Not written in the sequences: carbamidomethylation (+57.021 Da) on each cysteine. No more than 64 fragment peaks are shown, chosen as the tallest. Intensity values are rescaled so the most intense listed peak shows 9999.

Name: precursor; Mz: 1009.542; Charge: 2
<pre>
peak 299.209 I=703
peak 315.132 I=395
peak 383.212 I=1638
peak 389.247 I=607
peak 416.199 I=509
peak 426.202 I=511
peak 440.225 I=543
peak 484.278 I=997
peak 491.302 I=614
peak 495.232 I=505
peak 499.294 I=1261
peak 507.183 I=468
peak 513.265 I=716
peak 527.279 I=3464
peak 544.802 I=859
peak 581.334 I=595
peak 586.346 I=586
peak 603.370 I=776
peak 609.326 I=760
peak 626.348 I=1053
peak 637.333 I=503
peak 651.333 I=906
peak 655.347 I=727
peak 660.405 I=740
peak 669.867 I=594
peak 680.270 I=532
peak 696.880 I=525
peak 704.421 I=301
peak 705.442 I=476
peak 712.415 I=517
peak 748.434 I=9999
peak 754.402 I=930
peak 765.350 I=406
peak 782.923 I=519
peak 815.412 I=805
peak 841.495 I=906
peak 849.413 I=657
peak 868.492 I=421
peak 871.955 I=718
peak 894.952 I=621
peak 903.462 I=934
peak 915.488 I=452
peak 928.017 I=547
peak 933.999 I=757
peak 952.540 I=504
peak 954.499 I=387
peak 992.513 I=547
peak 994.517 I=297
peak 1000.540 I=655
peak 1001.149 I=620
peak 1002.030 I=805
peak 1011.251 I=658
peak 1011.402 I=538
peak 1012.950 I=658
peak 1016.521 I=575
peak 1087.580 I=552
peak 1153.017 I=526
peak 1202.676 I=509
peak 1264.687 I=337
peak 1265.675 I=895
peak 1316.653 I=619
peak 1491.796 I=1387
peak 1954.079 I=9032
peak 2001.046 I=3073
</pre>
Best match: VLNEAVGALM[Oxidation]YHTITLTR
Estimated probability: 90%
Modified residues: oxidation on M10 | Elemental formula: C89H148N24O27S | Matched intensity: 25% | Protein match: C-terminal-binding protein 1 (Ctbp1, O88712) | Protein's organism: Mus musculus | Neutral mass: 2017.069 Da | Order not shown by the fragments: V1-L2, N3-A5, G7-A8, L9-Y11, I14-T15, T17-R18
Peak labels: y3 = 389.25, y5 = 603.37, y6 = 704.42, y7 = 841.50, y10 = 1264.69, y12^2+ = 696.88, y13 = 1491.80, y16^2+ = 903.46, b5 = 527.28, b6 = 626.35, b8 = 754.40, b15^2+ = 815.41, b16^2+ = 871.96, y5-17 = 586.35, y9-64 = 1087.58, y16-17^2+ = 894.95, b6-17 = 609.33, a3 = 299.21, parent-18^2+ = 1000.54

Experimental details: The specimen is from Mus musculus. Recorded for this sample: extract: BONCAT-labelled protein enrichment (DBCO beads). Peptides were generated by digestion with trypsin. Acquisition instrument: timsTOF Pro.